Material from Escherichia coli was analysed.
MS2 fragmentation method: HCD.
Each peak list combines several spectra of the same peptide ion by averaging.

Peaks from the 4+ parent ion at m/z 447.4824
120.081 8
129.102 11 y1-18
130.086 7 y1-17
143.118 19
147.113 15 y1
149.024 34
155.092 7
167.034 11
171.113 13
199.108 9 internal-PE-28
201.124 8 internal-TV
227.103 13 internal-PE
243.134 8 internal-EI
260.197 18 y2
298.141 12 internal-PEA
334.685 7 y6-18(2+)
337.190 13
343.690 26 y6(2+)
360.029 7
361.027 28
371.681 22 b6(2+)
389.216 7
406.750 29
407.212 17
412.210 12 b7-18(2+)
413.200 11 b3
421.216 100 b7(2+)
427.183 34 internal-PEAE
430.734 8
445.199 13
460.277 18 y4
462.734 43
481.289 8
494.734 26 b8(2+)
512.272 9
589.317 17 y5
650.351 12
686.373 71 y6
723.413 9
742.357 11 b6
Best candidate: M(ox)KHTVEVM(ox)IPEAEIK
Match probability: 0.99
Protein: Hypoxanthine phosphoribosyltransferase (hpt, P0A9M2)
Protein's organism: Escherichia coli